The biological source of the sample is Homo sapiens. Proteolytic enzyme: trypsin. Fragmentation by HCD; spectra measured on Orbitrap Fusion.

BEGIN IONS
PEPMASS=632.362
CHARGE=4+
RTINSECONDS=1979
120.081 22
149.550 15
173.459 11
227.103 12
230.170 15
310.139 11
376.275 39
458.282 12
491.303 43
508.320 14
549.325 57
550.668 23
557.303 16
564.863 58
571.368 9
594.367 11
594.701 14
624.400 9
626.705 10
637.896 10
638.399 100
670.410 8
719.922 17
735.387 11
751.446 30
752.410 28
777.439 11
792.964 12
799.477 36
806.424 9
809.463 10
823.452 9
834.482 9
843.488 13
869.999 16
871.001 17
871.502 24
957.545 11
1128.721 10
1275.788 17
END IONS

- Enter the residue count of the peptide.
  Number of residues: 15.

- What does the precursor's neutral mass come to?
  Applying (m/z − 1.00728) × 4 yields 2525.419 Da.

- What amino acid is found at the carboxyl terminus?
  That is lysine (K).

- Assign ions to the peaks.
  120.081 [imm. F] | 227.103 [PE internal] | 230.170 [cleaved tag] | 376.275 [y1] | 491.303 [y2] | 508.320 [b4++] | 564.863 [b5++] | 638.399 [b6++] | 735.387 [y4-NH3] | 751.446 [b8++] | 752.410 [y4] | 792.964 [b9-H2O++] | 806.424 [y5-NH3] | 823.452 [y5] | 843.488 [b10-H2O++] | 1128.721 [b5] | 1275.788 [b6]

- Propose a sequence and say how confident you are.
  1) (+229.16)-K(+229.16)LEWLFPETTANFDK(+229.16) [near certain, 99%]

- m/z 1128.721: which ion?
  m/z: 1128.721 | Ion: b5 | Description: the first 5 residues (KLEWL), charge 1+

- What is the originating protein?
  Cilia- and flagella-associated protein 206 (CFAP206, Q8IYR0), residues 397 to 411.

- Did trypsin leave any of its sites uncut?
  1 (after K1).